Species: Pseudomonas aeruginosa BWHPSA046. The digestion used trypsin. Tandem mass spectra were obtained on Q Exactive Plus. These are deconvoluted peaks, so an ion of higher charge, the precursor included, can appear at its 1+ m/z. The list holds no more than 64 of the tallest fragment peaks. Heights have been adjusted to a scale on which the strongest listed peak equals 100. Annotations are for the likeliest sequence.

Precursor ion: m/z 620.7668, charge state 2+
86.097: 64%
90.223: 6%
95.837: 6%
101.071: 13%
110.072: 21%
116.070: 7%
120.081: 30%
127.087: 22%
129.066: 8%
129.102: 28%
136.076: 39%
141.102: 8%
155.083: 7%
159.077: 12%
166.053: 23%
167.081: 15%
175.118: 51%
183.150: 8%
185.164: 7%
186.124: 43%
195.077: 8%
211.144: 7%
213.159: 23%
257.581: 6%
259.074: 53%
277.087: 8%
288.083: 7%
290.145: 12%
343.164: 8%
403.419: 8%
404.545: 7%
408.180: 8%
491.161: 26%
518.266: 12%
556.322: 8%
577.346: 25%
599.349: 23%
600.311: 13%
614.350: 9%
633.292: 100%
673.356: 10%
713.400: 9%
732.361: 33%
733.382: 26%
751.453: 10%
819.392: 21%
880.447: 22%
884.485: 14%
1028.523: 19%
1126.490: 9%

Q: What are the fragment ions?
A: y1 +R = 175.118, y5 = 518.266, y6 +D = 633.292, y7 +V = 732.361, y8 +S = 819.392, b2 +[-17.0265]-QM[+15.9949] = 259.074, b2-CH4SO = 195.077, b4-H2O = 491.161, immonium Q = 101.071, immonium Y = 136.076

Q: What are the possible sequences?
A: [-17.0265]-QM[+15.9949]YSVDSAANR (99%)

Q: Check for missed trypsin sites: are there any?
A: None present.

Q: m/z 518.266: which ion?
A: The peak at m/z 518.266 comes from y5, that is, the last 5 residues (SAANR), charge 1+.